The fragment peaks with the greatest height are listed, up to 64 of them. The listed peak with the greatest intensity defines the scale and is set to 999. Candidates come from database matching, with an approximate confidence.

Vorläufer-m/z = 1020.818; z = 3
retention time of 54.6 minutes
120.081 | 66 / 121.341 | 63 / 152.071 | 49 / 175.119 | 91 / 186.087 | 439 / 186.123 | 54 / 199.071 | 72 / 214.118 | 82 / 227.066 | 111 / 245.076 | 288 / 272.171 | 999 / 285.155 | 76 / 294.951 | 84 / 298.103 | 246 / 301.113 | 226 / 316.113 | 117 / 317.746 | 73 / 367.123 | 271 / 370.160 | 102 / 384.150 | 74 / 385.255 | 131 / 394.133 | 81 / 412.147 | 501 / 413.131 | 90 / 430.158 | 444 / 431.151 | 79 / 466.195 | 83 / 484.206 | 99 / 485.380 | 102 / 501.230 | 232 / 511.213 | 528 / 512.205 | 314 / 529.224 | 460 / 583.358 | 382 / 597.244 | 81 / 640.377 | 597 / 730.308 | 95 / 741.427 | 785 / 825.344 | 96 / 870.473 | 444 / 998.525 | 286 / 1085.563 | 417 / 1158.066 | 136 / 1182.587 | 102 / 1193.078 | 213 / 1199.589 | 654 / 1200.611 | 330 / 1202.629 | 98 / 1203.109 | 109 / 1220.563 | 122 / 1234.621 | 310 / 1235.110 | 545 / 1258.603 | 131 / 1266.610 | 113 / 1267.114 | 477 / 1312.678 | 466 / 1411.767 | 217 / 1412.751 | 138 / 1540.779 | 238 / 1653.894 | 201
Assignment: EDANVFASAM[Oxidation]M[Oxidation]HALEVLNSQETGPTLPR
Est. probability: 98%
Theoretical neutral mass: 3059.4328 Da; Intensity explained: 77%; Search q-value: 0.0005; From protein: Protein enabled homolog (ENAH, Q8N8S7); Protein's organism: Homo sapiens; Precursor neutral mass: 3059.432 Da; Residues the ladder does not order: E1-D2, A7-A13, P24-T25
Ion assignments: y1 +R at 175.119; y2 +P at 272.171; y3 +L at 385.255; y5 +PT at 583.358; y6 +G at 640.377; y7 +T at 741.427; y8 +E at 870.473; y9 +Q at 998.525; y10 +S at 1085.563; y11 +N at 1199.589; y12 +L at 1312.678; y13 +V at 1411.767; y14 +E at 1540.779; y15 +L at 1653.894; y22++ at 1193.078; y23++ +F at 1266.610; b2 +ED at 245.076; b3 +A at 316.113; b4 +N at 430.158; b5 +V at 529.224; b15++ at 825.344; y11-NH3 at 1182.587; y23-CH4SO++ at 1234.621; b2-H2O at 227.066; b3-H2O at 298.103; b4-H2O at 412.147; b4-NH3 at 413.131; b5-H2O at 511.213; b5-NH3 at 512.205; b7-NH3 at 730.308; a5 at 501.230; AN internal at 186.087; NV-CO internal at 186.123; NV internal at 214.118; ANV internal at 285.155; DAN internal at 301.113; F immonium at 120.081

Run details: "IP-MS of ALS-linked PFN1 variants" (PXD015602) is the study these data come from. The sample analysed here came from Homo sapiens. The proteins had been digested by trypsin. Acquisition details: instrument Q Exactive, fragmentation HCD.